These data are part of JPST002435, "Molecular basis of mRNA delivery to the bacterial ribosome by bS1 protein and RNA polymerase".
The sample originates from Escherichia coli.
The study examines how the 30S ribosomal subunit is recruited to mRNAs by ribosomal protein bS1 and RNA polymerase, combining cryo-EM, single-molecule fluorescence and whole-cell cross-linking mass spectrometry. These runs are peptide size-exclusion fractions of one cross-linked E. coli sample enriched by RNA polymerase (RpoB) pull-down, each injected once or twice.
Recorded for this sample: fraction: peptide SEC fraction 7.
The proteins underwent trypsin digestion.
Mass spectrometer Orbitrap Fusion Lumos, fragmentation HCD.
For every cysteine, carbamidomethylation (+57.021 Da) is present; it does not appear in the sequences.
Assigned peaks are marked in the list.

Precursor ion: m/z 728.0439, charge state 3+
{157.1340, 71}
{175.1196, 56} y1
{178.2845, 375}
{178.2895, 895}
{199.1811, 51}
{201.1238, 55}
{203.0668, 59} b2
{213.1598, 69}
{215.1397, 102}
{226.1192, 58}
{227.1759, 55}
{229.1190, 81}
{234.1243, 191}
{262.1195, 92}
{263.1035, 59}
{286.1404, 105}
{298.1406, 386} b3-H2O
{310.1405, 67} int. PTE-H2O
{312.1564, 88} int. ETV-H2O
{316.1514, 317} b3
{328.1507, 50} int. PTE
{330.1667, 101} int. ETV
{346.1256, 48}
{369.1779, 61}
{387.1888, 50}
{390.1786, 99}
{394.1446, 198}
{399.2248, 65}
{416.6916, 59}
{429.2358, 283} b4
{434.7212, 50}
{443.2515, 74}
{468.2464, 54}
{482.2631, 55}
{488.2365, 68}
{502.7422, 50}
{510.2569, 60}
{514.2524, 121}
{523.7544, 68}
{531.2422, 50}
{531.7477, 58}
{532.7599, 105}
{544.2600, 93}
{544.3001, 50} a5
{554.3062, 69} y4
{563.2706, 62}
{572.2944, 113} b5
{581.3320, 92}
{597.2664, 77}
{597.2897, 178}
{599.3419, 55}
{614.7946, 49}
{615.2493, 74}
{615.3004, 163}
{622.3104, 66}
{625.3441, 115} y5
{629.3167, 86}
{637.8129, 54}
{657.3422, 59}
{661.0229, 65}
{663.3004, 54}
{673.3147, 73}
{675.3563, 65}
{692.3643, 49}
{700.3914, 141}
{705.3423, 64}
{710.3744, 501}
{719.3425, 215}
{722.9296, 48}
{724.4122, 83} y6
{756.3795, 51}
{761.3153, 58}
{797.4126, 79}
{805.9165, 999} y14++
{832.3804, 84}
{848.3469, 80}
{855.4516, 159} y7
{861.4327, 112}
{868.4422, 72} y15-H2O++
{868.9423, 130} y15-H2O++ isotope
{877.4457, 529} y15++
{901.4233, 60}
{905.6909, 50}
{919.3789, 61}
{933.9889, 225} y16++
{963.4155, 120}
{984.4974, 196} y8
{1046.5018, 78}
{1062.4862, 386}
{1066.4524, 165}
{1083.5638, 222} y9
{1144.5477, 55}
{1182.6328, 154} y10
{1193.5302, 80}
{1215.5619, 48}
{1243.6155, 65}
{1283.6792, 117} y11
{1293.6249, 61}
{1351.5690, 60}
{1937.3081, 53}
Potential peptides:
#1 DSLLE[Methyl]PTETVVEMVAELHR, probability 90%
PTMs: methylation on E5
Molecular formula: C94H156N24O33S
Calculated mass: 2181.0987 Da
Matched intensity: 37%
Protein match: Nucleoid-associated protein YejK (yejK, Q8XE68)
Position in protein: 27-45
Observed mass: 2181.110 Da
Stretches of unproven order: D1-S2, P6-E8, E16-H18